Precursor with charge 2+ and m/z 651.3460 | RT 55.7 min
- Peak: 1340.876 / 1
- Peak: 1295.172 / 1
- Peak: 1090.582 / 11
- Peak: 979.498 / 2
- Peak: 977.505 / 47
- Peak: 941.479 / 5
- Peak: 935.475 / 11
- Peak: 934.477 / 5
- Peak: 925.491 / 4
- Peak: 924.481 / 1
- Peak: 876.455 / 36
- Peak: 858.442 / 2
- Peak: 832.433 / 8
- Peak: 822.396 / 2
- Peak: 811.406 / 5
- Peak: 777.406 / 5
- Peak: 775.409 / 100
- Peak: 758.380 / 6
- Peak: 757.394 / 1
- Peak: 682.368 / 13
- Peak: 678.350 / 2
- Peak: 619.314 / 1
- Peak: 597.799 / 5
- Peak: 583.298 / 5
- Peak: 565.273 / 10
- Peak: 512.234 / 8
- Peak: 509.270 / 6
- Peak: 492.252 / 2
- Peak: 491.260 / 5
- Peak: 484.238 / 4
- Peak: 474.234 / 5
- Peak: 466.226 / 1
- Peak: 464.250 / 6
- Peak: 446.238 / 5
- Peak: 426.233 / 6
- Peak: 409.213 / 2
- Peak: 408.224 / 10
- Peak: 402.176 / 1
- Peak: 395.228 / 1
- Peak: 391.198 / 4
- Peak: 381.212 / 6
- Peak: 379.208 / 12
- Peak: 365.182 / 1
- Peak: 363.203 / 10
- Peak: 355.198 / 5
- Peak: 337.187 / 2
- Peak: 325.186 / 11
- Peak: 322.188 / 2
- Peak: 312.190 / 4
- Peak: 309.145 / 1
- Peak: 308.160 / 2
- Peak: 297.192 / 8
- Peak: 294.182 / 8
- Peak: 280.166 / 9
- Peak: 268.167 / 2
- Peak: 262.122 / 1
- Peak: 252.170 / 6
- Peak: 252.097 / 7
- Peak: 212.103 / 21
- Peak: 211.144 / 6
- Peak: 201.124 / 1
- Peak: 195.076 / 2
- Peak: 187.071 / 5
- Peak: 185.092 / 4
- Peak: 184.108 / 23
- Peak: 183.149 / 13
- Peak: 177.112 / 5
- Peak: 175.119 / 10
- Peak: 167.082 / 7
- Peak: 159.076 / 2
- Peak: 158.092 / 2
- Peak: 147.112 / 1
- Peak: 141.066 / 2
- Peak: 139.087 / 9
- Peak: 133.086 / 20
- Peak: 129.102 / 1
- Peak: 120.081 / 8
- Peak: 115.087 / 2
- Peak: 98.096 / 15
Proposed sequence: (cam)-GPLTTPIGEGFR
Match confidence: more likely than not
Other contenders: none in contention
Labelled peaks: 175.12 is y1, 322.19 is y2, 379.21 is y3, 565.27 is y5, 678.35 is y6, 775.41 is y7, 876.46 is y8, 977.51 is y9, 1090.58 is y10, 212.10 is b2, 325.19 is b3, 426.23 is b4, 158.09 is y1-NH3, 757.39 is y7-H2O, 758.38 is y7-NH3, 858.44 is y8-H2O, 408.22 is b4-H2O, 509.27 is b5-H2O, 184.11 is a2, 297.19 is a3, 159.08 is int. GE-CO, 183.15 is int. PL-CO, 187.07 is int. GE, 211.14 is int. PL, 268.17 is int. PIG, 294.18 is int. PLT-H2O, 312.19 is int. PLT, 120.08 is imm(F)

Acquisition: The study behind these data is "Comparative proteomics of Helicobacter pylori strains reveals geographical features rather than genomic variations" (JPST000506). Sample conditions: organism: Helicobacter pylori. The digest was prepared with trypsin.